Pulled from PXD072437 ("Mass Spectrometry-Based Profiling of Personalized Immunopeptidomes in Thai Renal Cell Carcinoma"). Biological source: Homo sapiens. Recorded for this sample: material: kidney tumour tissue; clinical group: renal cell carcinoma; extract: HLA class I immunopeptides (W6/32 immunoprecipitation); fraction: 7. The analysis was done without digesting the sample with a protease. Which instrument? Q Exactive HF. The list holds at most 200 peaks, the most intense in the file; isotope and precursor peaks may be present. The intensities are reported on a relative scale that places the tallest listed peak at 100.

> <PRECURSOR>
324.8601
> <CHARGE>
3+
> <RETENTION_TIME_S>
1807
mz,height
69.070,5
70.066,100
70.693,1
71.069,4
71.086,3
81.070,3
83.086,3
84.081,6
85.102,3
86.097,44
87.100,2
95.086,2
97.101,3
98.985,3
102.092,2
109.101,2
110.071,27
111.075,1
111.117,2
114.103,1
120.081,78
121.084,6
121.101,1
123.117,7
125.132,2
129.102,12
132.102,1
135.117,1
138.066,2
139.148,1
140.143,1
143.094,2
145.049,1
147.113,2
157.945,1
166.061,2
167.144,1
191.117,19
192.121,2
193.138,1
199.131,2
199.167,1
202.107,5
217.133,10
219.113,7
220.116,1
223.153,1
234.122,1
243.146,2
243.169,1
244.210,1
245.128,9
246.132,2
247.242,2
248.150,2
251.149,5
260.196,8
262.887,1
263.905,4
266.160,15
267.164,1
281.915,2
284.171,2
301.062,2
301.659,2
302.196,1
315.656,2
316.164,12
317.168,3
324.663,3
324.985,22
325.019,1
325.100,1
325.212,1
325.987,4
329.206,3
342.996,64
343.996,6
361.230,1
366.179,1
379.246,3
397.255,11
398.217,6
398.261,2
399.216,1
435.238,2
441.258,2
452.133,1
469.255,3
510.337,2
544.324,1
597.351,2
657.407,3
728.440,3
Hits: {"PFAFIHKI": "firm"}
Modified residues: none
Calculated monoisotopic mass: 971.5593 Da
Precursor error: -0.8 ppm
Explained intensity: 66%
Backbone bonds with an ion: 6 of 7
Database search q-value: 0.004
Protein's organism: Homo sapiens
Stretches of unproven order: P1-F2
Peak identities:
mz,ion
132.102,y1
260.196,y2
397.255,y3
199.131,y3++
510.337,y4
657.407,y5
329.206,y5++
728.440,y6
245.128,b2
316.164,b3
243.169,y2-NH3
379.246,y3-H2O
217.133,a2
191.117,int(FA-CO)
219.113,int(FA)
223.153,int(IH-CO)
251.149,int(IH)
266.160,int(HK)
366.179,int(FAF)
398.217,int(FIH)
469.255,int(AFIH)
70.066,Imm-P
84.081,Imm-K-NH3
86.097,Imm-L/I
110.071,Imm-H
120.081,Imm-F
71.069,Imm-P isotope
87.100,Imm-L/I isotope
111.075,Imm-H isotope
121.084,Imm-F isotope
192.121,int(FA-CO) isotope
220.116,int(FA) isotope
246.132,b2 isotope
267.164,int(HK) isotope
317.168,b3 isotope
398.261,y3 isotope
399.216,int(FIH) isotope